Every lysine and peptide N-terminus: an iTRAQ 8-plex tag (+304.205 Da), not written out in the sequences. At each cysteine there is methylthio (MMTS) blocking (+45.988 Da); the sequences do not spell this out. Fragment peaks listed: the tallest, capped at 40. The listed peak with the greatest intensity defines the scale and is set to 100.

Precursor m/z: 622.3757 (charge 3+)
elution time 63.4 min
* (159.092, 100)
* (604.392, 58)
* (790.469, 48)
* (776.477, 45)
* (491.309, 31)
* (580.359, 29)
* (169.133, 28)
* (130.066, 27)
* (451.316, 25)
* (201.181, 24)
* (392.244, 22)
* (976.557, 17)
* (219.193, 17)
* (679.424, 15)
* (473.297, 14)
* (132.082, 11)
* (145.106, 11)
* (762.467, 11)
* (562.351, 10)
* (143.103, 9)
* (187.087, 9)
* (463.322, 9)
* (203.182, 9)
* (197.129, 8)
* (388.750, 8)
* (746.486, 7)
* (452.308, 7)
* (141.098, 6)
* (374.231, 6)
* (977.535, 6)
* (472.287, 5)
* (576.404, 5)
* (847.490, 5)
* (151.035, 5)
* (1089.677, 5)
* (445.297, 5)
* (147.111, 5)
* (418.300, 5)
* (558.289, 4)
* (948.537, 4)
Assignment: SVLWWLPVEK
Probability: 0.99
PTMs: only the fixed ones; Elemental formula: C77[13C]14H141N19[15N]2O20; Calculated mass: 1864.1072 Da; Matched intensity: 70%; Bonds covered: 9 of 9; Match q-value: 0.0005; From protein: Inactive C-alpha-formylglycine-generating enzyme 2 (SUMF2, Q8NBJ7); Protein positions: 114-123
Ions assigned:
* 159.092 = imm(W)
* 169.133 = int(PV-CO)
* 197.129 = int(PV)
* 388.750 = y4++
* 392.244 = b1
* 451.316 = y1
* 463.322 = a2
* 473.297 = b2-H2O
* 491.309 = b2
* 562.351 = y2-H2O
* 576.404 = a3
* 580.359 = y2
* 604.392 = b3
* 679.424 = y3
* 776.477 = y4
* 790.469 = b4
* 976.557 = b5

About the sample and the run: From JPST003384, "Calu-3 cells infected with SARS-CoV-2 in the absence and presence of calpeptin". The sample material stems from Homo sapiens. Conditions of this sample: strain: Calu-3; material: cells. The protease here was trypsin. For these measurements the instrument was TripleTOF 5600.